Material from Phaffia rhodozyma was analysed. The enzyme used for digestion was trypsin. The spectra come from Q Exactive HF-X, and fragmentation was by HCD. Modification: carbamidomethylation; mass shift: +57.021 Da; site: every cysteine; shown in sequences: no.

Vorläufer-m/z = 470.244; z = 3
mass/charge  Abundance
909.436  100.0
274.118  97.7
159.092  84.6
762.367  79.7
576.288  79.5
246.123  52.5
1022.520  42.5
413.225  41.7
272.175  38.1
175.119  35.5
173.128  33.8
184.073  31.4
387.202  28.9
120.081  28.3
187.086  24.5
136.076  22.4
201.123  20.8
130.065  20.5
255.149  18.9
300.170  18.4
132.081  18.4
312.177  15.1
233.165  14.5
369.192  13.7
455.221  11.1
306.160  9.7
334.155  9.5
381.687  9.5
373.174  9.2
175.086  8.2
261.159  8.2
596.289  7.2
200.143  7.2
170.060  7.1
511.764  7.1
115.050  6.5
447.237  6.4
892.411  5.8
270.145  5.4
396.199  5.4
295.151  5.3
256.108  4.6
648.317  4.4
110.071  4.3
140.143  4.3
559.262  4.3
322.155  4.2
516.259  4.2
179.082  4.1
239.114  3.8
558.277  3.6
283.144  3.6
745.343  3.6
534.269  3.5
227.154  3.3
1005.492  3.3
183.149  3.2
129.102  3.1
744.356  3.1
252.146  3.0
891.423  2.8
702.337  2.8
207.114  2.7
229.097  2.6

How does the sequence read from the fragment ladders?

The precursor m/z of 470.244 at charge 3+ translates to a neutral mass of 1407.710 Da.

y series, C-terminal end first, starting from the mass of water plus a proton (19.018):
y1 175.119: +156.101 = R
y2 312.177: +137.058 = H
y3 413.225: +101.048 = T
y4 576.288: +163.063 = Y
y5 762.367: +186.079 = W
y6 909.436: +147.069 = F
y7 1022.520: +113.084 = L/I
Interval from the last y ion to the full peptide (MH+): 386.20 = residues left unassigned

b fragments, read from the N-terminus, starting with one proton (1.007):
b2 201.123: +200.116 = possibly L/I + S, or T + V (order not shown)
b3 387.202: +186.079 = W

So far the sequence reads (200.116 Da)WLFWYTHR, with masses in place of the unread parts. Any L could be I.

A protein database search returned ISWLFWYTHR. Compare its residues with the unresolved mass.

IS accounts for the 200.116 gap (calc. 200.116).
The peptide's calculated mass is 1407.709 Da.

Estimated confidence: 0.99
Explained peaks:
| m/z | ion |
|---|---|
| 909.44 | y6 |
| 274.12 | int(SW) |
| 159.09 | immonium W |
| 762.37 | y5 |
| 576.29 | y4 |
| 246.12 | int(SW-CO) |
| 1022.52 | y7 |
| 413.23 | y3 |
| 272.18 | int(WL-CO) |
| 175.12 | y1 |
| 173.13 | a2 |
| 387.20 | b3 |
| 120.08 | immonium F |
| 136.08 | immonium Y |
| 201.12 | b2 |
| 300.17 | int(WL) |
| 312.18 | y2 |
| 233.17 | int(LF-CO) |
| 369.19 | b3-H2O |
| 455.22 | y6²⁺ |
| 306.16 | int(FW-CO) |
| 334.16 | int(FW) |
| 381.69 | y5²⁺ |
| 373.17 | y5-NH3²⁺ |
| 261.16 | int(LF) |
| 596.29 | y8-NH3²⁺ |
| 511.76 | y7²⁺ |
| 447.24 | int(WLF) |
| 892.41 | y6-NH3 |
| 396.20 | y3-NH3 |
| 295.15 | y2-NH3 |
| 256.11 | int(SW-H2O) |
| 648.32 | y9²⁺ |
| 110.07 | immonium H |
| 559.26 | y4-NH3 |
| 239.11 | int(TH) |
| 558.28 | y4-H2O |
| 745.34 | y5-NH3 |
| 534.27 | int(SWLF) |
| 1005.49 | y7-NH3 |
| 744.36 | y5-H2O |
| 891.42 | y6-H2O |
| 207.11 | y3²⁺ |